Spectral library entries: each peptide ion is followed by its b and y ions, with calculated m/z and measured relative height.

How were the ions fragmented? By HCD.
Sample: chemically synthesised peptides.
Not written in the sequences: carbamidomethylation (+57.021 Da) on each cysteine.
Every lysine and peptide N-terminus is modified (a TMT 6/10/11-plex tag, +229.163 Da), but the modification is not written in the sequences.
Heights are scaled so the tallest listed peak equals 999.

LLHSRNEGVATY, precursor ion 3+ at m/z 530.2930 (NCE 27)
182.0812 190 y1
283.1288 140 y2
456.3383 10 b2
540.3116 30 b7(2+)
568.8223 150 b8(2+)
618.3565 549 b9(2+)
653.8751 999 b10(2+)
704.3989 440 b11(2+)

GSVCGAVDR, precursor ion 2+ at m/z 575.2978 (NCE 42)
175.1190 999 y1
287.1917 70 b1
290.1459 50 y2
374.2237 170 b2
389.2143 20 y3
460.2514 30 y4
473.2921 170 b3
517.2729 60 y5
633.3228 120 b4
677.3035 70 y6
690.3442 360 b5
761.3813 380 b6
776.3719 50 y7
860.4498 70 b7
863.4040 50 y8
975.4767 220 b8

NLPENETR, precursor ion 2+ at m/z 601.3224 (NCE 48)
175.1190 470 y1
276.1666 599 y2
344.2131 999 b1
405.2092 40 y3
457.2972 609 b2
519.2521 160 y4
683.3926 160 b4
745.3475 190 y6
797.4355 90 b5
858.4316 50 y7

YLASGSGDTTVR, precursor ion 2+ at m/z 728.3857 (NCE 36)
175.1190 480 y1
274.1874 80 y2
375.2350 50 y3
393.2336 639 b1
476.2827 999 y4
506.3176 370 b2
577.3547 350 b3
591.3097 20 y5
648.3311 40 y6
664.3867 150 b4
721.4082 110 b5
735.3632 50 y7
792.3846 130 y8
808.4402 100 b6
865.4617 70 b7
879.4166 260 y9
950.4537 440 y10
980.4886 649 b8
1063.5378 500 y11
1081.5364 110 b9
1182.5840 120 b10

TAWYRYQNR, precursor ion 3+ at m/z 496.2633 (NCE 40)
175.1190 999 y1
289.1619 90 y2
331.2179 300 b1
402.2550 749 b2
417.2205 150 y3
454.2530 190 b5(2+)
535.7847 40 b6(2+)
543.2674 40 y7(2+)
578.7859 90 y8(2+)
580.2838 460 y4
588.3343 460 b3
599.8140 90 b7(2+)
656.8354 140 b8(2+)
751.3976 140 b4

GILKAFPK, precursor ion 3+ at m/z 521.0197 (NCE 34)
287.1917 50 b1
376.2757 70 y1
400.2757 120 b2
435.8125 190 b4(2+)
471.3311 370 b5(2+)
473.3285 759 y2
513.3598 80 b3
524.8496 170 y5(2+)
544.8652 999 b6(2+)
581.3916 200 y6(2+)
620.3969 150 y3
637.9337 80 y7(2+)
691.4340 110 y4
941.6548 30 b5
1088.7233 50 b6

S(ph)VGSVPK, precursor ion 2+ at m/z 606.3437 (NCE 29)
376.2757 80 y1
397.1686 320 b1
473.3285 999 y2
496.2370 40 b2
553.2584 100 b3
572.3969 140 y3
640.2905 30 b4
659.4290 90 y4
716.4504 260 y5
739.3589 100 b5
815.5188 210 y6

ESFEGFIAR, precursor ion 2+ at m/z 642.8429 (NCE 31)
175.1190 350 y1
246.1561 40 y2
359.2128 140 b1
446.2448 70 b2
563.3300 320 y5
593.3132 80 b3
692.3726 60 y6
722.3558 240 b4
779.3773 400 b5
839.4410 90 y7
926.4457 999 b6
1039.5298 270 b7
1110.5669 230 b8

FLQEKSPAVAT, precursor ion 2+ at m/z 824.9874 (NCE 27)
377.2386 70 b1
458.2609 30 y5
490.3227 60 b2
545.2930 10 y6
552.8445 60 b5(2+)
596.3605 160 b6(2+)
618.3813 50 b3
680.4055 440 b8(2+)
729.9397 999 b9(2+)
747.4238 80 b4
765.4583 829 b10(2+)
902.5508 70 y7
1031.5934 50 y8
1104.6818 30 b5
1159.6520 70 y9
1191.7137 70 b6
1272.7361 90 y10
1359.8037 10 b8